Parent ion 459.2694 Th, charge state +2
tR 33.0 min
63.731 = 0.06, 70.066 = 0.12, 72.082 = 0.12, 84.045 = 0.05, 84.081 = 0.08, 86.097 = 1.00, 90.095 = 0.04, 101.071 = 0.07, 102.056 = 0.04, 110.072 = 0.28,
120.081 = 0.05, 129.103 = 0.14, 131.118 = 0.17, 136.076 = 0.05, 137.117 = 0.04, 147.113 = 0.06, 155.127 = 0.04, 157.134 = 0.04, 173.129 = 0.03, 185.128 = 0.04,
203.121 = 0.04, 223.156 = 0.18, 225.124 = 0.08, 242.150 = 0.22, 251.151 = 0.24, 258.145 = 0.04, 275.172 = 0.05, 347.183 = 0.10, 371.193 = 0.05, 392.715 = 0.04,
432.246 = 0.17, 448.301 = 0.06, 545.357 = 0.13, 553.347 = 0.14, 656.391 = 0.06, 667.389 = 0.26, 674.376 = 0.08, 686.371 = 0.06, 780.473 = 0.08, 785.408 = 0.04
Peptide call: HLNPLAPR (prob. 90%)
Mods: none
Formula: C41H68N14O10
Explained intensity: 54%
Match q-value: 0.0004
Source protein: Abnormal oocyte (ao, Q9VKM4)
Position in protein: 493-500
Residues the ladder does not order: P4-R8
Fragment matches: P immonium at 70.066 | L/I immonium at 86.097 | H immonium at 110.072 | internal LA-CO at 157.134 | internal LA at 185.128 | a2 at 223.156 | b2 at 251.151 | b3-H2O at 347.183 | y5 at 553.347 | y6 at 667.389 | y7 at 780.473

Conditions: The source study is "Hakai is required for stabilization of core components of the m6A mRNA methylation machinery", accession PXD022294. This one is from Drosophila melanogaster. The study asks how the E3 ubiquitin ligase Hakai contributes to the m6A mRNA methyltransferase complex in Drosophila S2R+ cells. Proteome analyses compared Hakai-depleted cells with lacZ dsRNA control cells using SILAC forward and reverse label swaps, and label-free proteomes were acquired for control knockdowns. Experimental condition: strain: S2R+; material: cells; silac mix: Hakai knockdown (heavy) vs lacZ control knockdown (light), forward. The digestion used trypsin. Which instrument and fragmentation? Q Exactive Plus and HCD.